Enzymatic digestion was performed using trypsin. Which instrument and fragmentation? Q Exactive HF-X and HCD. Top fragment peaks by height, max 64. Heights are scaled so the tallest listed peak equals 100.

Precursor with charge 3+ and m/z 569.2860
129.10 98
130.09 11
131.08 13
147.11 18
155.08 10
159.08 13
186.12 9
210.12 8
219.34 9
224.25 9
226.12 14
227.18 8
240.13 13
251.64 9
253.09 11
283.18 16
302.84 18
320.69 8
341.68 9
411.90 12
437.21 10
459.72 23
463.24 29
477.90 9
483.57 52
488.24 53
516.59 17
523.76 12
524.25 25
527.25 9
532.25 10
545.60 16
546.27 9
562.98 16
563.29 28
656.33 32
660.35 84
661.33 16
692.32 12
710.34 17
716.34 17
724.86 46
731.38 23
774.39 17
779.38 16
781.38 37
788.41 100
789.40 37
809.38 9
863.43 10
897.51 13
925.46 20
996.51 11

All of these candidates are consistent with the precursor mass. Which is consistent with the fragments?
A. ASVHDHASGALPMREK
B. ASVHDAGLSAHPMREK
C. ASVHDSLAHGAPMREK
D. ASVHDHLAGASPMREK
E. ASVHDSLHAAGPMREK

C - ASVHDSLAHGAPMREK. Matching the b and y ions to the spectrum gives 8 for A, 8 for B, 17 for C, 8 for D and 12 for E.

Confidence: 99%
Matched peaks: 129.10 -> y1-18, 130.09 -> y1-17, 131.08 -> a2, 147.11 -> y1, 159.08 -> b2, 226.12 -> int GAP, 240.13 -> b3-18, 253.09 -> int HD, 459.72 -> b9^2+, 463.24 -> y8^2+, 483.57 -> y13^3+, 488.24 -> b10^2+, 516.59 -> y14^3+, 523.76 -> b11^2+, 546.27 -> y4-17, 563.29 -> y4, 656.33 -> y12^2+, 660.35 -> y5, 710.34 -> b7, 716.34 -> y13-17^2+, 724.86 -> y13^2+, 731.38 -> y6, 774.39 -> y14^2+, 781.38 -> b8, 788.41 -> y7, 925.46 -> y8, 996.51 -> y9